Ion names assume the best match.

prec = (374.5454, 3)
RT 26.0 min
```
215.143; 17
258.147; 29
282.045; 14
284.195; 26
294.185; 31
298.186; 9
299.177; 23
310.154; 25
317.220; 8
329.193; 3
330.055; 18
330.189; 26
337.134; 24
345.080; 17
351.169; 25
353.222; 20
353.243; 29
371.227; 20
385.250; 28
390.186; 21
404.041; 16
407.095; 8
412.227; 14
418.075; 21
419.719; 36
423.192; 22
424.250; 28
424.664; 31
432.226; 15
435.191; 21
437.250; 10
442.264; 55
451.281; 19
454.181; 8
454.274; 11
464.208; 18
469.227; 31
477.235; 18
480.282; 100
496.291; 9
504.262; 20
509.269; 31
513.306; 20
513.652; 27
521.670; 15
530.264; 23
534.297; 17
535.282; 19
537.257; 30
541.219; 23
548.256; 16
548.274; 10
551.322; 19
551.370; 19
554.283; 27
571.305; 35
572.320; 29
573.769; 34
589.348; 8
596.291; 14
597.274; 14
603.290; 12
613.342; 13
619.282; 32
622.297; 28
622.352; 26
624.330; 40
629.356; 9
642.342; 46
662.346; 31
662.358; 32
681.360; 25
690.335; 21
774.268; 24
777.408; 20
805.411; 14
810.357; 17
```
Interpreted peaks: b2 (258.147), y3 (317.220), b3-H2O (353.222), b3 (371.227), b4-H2O (424.250), b4 (442.264), int(EAYL) (477.235), y4 (480.282), y5-NH3 (534.297), y5 (551.322), b5-NH3 (554.283), b5 (571.305), b6-H2O (624.330), b6 (642.342), y6-H2O (662.346), b7 (805.411)
Call: KEIAEAYLGK (98%)
Mods: none; Chemical formula: C51H84N12O16; Calculated mass: 1120.6128 Da; Intensity explained: 29%; Backbone bonds with an ion: 6 of 9; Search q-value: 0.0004; Protein: Heat shock cognate 71 kDa protein (HSPA8, P11142); Protein positions: 128-137; Taxon: Homo sapiens

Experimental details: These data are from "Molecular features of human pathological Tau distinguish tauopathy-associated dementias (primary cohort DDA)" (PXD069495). Sampled organism(s): Homo sapiens. Experimental condition: material: cerebral cortex; clinical group: Alzheimer disease; extract: sarkosyl-insoluble fraction. The digestion used trypsin. The data come from timsTOF Pro.